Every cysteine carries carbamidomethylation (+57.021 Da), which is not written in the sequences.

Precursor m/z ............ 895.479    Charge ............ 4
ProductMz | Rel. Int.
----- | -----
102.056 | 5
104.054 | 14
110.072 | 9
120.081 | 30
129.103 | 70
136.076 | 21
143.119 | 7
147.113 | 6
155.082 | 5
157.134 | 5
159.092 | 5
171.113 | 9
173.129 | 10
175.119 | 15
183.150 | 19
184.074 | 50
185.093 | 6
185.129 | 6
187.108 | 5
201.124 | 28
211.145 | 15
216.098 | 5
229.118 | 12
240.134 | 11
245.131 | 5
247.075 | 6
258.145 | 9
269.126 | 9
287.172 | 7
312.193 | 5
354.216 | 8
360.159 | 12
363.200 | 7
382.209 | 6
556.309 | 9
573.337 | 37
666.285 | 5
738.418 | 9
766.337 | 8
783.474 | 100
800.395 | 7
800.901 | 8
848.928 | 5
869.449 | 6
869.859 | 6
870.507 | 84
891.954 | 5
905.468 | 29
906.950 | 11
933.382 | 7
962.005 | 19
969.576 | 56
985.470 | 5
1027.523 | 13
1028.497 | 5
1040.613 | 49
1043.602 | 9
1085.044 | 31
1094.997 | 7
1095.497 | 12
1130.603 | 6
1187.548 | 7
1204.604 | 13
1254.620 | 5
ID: DIKPGNIMISDSGRDPILMDLGSIAVSPLPITSR, 0.90
Modified residues: none; Chemical formula: C155H264N42O50S2; Calculated monoisotopic mass: 3577.8848 Da; Share of listed intensity explained: 69%; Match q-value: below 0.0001; Organism: Neurospora crassa; Measured neutral mass: 3577.887 Da
Explained peaks:
M immonium	104.054
int(LG-28)	143.119
int(PG)	155.082
int(IA-28)	157.134
int(LG)	171.113
y1	175.119
int(PI-28)	183.150
int(SP)	185.093
int(IA)	185.129
int(VS)	187.108
a2	201.124
int(PI)	211.145
b2	229.118
int(LGS-18)	240.134
int(IM)	245.131
int(MD)	247.075
int(LGS)	258.145
int(PGN)	269.126
y5^2	287.172
int(PIT)	312.193
int(LMD)	360.159
y3	363.200
int(PGNI)	382.209
y5-17	556.309
y5	573.337
b7	738.418
y7	783.474
b15^2	800.395
b15^2 M+1	800.901
b16^2	848.928
b8	869.449
y8	870.507
b17^2	905.468
b18^2	962.005
y9	969.576
b19^2	1027.523
y10	1040.613
b20^2	1085.044
b23-18^2	1204.604

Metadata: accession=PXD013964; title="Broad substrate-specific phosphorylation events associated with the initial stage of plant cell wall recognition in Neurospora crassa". Taxon: Neurospora crassa. Recorded for this sample: strain: FGSC 2489; genotype: wild type; medium: Vogel's salts, pre-grown on 2% sucrose; treatment: D-xylose; dose: 2 mM; time: 2 minute. Cleavage enzyme: trypsin. What were the spectra measured on? Q Exactive.